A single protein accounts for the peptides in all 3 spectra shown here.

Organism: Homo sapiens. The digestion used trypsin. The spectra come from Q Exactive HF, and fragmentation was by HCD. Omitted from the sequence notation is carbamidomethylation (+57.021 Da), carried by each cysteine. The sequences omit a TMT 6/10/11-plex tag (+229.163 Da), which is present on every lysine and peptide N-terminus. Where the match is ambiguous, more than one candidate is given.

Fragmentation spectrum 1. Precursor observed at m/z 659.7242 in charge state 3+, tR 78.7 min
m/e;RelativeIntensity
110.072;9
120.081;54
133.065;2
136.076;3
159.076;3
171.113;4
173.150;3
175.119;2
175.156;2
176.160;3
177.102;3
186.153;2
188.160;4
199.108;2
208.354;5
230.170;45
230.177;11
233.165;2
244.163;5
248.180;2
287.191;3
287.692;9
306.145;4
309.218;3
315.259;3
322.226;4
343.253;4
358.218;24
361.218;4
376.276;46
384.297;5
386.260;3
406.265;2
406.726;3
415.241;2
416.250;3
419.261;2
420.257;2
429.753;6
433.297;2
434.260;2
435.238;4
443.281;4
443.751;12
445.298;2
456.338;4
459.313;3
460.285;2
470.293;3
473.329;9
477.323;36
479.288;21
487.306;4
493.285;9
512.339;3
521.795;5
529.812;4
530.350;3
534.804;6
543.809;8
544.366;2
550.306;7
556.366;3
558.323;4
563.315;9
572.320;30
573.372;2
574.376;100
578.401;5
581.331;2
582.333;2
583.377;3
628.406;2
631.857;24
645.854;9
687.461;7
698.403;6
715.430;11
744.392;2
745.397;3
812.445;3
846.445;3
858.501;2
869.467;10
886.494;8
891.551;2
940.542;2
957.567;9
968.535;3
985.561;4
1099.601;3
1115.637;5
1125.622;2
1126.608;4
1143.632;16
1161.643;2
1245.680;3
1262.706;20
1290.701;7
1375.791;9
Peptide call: TRLDNGVTGFIPTK - 0.99
Marked peaks: 120.081 -> immonium F, 159.076 -> int TG, 171.113 -> int PT-CO, 199.108 -> int PT, 230.170 -> tag ion, 244.163 -> b2²⁺, 287.692 -> y3²⁺, 306.145 -> int TGF, 358.218 -> b4²⁺, 376.276 -> y1, 406.726 -> b5-NH3²⁺, 415.241 -> b5²⁺, 435.238 -> b6-NH3²⁺, 443.751 -> b6²⁺, 459.313 -> y2-H2O, 470.293 -> b2-NH3, 477.323 -> y2, 493.285 -> b7²⁺, 534.804 -> b8-H2O²⁺, 543.809 -> b8²⁺, 556.366 -> y3-H2O, 563.315 -> b9-H2O²⁺, 572.320 -> b9²⁺, 574.376 -> y3, 583.377 -> b3-NH3, 645.854 -> b10²⁺, 687.461 -> y4, 698.403 -> b4-NH3, 715.430 -> b4, 812.445 -> b5-NH3, 858.501 -> a6, 869.467 -> b6-NH3, 886.494 -> b6, 891.551 -> y6, 957.567 -> a7, 968.535 -> b7-NH3, 985.561 -> b7, 1115.637 -> a9, 1125.622 -> b9-H2O, 1126.608 -> b9-NH3, 1143.632 -> b9, 1262.706 -> a10, 1290.701 -> b10

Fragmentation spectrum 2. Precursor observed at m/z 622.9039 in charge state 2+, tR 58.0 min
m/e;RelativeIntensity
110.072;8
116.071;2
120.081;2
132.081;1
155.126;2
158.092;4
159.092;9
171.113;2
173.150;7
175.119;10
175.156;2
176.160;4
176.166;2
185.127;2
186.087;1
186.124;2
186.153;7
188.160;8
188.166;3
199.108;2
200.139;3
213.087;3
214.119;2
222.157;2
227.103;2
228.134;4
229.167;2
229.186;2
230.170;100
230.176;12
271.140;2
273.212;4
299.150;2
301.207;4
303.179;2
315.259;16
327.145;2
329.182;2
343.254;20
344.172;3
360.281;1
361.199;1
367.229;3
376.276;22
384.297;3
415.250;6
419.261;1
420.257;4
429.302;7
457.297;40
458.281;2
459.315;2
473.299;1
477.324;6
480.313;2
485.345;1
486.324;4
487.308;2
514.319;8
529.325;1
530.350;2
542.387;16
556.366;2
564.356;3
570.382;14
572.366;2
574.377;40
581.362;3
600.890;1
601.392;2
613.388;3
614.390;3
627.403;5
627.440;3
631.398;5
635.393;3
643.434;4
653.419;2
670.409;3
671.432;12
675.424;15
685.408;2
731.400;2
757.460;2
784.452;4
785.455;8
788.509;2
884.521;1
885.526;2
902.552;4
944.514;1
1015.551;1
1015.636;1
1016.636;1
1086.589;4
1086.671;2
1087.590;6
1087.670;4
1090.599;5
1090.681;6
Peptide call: LNITPTK - 0.98
Marked peaks: 230.170 -> tag ion, 315.259 -> a1, 329.182 -> int NIT, 343.254 -> b1, 376.276 -> y1, 429.302 -> a2, 457.297 -> b2, 459.315 -> y2-H2O, 477.324 -> y2, 542.387 -> a3, 556.366 -> y3-H2O, 570.382 -> b3, 574.377 -> y3, 614.390 -> p-NH3²⁺, 643.434 -> a4, 653.419 -> b4-H2O, 671.432 -> b4, 675.424 -> y4, 788.509 -> y5, 885.526 -> y6-NH3, 902.552 -> y6
Likely also present: ANVVGNVWR [z=2] - 175.119 -> y1, 361.199 -> y2, 415.250 -> b2, 514.319 -> b3, 613.388 -> b4, 670.409 -> b5, 784.452 -> b6

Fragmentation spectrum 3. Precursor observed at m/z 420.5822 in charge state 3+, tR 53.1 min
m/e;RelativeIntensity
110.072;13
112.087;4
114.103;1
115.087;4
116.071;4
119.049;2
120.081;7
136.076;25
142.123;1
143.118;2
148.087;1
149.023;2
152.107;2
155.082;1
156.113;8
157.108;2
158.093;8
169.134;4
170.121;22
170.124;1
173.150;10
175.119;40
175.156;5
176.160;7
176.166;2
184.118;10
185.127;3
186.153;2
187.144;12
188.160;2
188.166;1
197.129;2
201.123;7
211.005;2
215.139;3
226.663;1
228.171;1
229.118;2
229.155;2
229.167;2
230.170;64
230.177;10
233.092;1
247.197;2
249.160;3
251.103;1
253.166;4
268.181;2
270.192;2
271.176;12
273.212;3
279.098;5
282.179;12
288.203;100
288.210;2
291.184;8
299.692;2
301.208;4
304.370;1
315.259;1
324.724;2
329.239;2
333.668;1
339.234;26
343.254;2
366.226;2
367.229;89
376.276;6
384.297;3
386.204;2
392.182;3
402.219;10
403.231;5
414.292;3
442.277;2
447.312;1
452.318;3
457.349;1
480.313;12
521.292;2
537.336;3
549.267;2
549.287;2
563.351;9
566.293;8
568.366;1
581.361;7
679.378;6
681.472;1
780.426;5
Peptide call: HITLYDIR - 0.99
Marked peaks: 110.072 -> immonium H, 112.087 -> immonium R-NH3, 136.076 -> immonium Y, 157.108 -> y1-H2O, 158.093 -> y1-NH3, 175.119 -> y1, 184.118 -> b1²⁺, 187.144 -> int IT-CO, 197.129 -> int IT-H2O, 201.123 -> int DI-CO, 215.139 -> int IT, 229.118 -> int DI, 230.170 -> tag ion, 251.103 -> int YD-CO, 270.192 -> y2-H2O, 271.176 -> y2-NH3, 279.098 -> int YD, 282.179 -> b3-H2O²⁺, 288.203 -> y2, 291.184 -> b3²⁺, 339.234 -> a1, 367.229 -> b1, 386.204 -> y3-NH3, 392.182 -> int LYD, 403.231 -> y3, 452.318 -> a2, 480.313 -> b2, 549.267 -> y4-NH3, 563.351 -> b3-H2O, 566.293 -> y4, 581.361 -> b3, 679.378 -> y5, 780.426 -> y6

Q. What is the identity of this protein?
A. Transcription elongation factor SPT6 (SUPT6H, Q7KZ85).